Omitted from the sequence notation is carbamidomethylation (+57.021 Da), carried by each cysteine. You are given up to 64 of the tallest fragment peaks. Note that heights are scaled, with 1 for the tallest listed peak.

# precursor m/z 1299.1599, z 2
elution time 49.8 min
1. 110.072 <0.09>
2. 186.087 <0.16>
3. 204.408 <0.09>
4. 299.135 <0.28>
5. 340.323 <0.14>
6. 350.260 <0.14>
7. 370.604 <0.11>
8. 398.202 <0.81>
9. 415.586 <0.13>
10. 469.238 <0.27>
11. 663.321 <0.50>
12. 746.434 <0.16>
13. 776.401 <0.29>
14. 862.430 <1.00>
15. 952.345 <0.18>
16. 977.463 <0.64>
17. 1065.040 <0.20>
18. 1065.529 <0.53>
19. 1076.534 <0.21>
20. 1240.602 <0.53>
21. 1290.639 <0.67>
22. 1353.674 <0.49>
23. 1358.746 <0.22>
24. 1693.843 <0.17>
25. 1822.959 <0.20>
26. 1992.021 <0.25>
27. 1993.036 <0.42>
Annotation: 110.072 -> Imm-H, 186.087 -> internal AN, 299.135 -> b3, 398.202 -> b4, 469.238 -> b5, 663.321 -> b7, 776.401 -> b8, 862.430 -> y9, 977.463 -> y10, 1065.040 -> y20 2+, 1076.534 -> y11, 1290.639 -> p-NH3 2+, 1693.843 -> y16, 1992.021 -> y19, 1993.036 -> y19 iso1
Candidate peptides: {"(+42.01)-AANVAHGLQQNVLYVDSNGGLTASR": "high, 90%"}
Formula: C110H177N35O38
Calculated monoisotopic mass: 2596.2994 Da
Intensity explained: 67%
Backbone bonds with an ion: 10 of 24
Source protein: DNA repair protein RAD51 homolog 4 (RAD51D, O75771)
Taxon: Homo sapiens
Neutral mass: 2596.305 Da

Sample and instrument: Organism(s): Homo sapiens. For these spectra the fragmentation method was HCD.